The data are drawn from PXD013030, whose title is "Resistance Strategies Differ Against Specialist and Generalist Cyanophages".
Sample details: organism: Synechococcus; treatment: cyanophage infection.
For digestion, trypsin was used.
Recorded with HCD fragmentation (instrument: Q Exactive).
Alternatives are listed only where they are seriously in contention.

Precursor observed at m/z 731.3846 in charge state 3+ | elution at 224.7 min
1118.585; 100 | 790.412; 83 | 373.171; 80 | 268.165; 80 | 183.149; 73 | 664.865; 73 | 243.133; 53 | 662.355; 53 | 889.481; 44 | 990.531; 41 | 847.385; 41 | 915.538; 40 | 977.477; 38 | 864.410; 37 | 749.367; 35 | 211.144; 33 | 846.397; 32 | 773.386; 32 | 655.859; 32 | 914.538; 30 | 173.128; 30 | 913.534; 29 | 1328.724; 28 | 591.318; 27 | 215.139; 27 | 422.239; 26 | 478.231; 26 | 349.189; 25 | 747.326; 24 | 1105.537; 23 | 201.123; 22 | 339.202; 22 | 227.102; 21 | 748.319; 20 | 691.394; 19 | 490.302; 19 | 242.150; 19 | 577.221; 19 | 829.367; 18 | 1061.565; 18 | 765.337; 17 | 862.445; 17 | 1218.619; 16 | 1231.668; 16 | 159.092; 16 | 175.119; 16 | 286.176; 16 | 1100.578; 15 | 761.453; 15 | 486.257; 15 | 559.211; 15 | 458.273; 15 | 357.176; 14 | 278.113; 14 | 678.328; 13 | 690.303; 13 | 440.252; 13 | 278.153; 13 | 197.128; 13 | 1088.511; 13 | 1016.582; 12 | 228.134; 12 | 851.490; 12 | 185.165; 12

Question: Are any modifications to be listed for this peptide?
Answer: Yes, specifically deamidation on Q18.

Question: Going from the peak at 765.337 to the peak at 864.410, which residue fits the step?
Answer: The distance between the peaks is 99.073, which fits the residue mass of valine (V), 99.068.

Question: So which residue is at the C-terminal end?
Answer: K = lysine.

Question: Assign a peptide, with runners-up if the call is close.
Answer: ETYNSLGVPIGATVQAIQ(+0.98)AMK - 90%

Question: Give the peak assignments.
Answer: 173.128 (SL-CO internal); 183.149 (PI-CO internal); 197.128 (VP internal); 201.123 (SL internal); 211.144 (PI internal); 215.139 (IQ(+0.98)-CO internal); 228.134 (VQ internal); 242.150 (IGA internal); 243.133 (IQ(+0.98) internal); 268.165 (PIG internal); 278.113 (YN internal); 278.153 (y2); 339.202 (PIGA internal); 349.189 (y3); 440.252 (PIGAT internal); 478.231 (y4); 577.221 (b5-H2O); 591.318 (y5); 655.859 (y13-H2O++); 662.355 (y6); 664.865 (y13++); 690.303 (b6-H2O); 747.326 (b7-H2O); 748.319 (b7-NH3); 765.337 (b7); 773.386 (y7-NH3); 790.412 (y7); 846.397 (b8-H2O); 847.385 (b8-NH3); 864.410 (b8); 889.481 (y8); 990.531 (y9); 1061.565 (y10); 1100.578 (y11-H2O); 1118.585 (y11); 1231.668 (y12); 1328.724 (y13)

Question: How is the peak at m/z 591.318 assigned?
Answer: mz=591.318; ion=y5; description=the last 5 residues (IQAMK), charge 1+

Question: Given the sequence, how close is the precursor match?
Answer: The mass error is +5.7 ppm, as the calculated m/z is 731.3804.

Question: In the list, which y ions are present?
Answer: y2, y3, y4, y5, y6, y7, y8, y9, y10, y11, y12 and y13.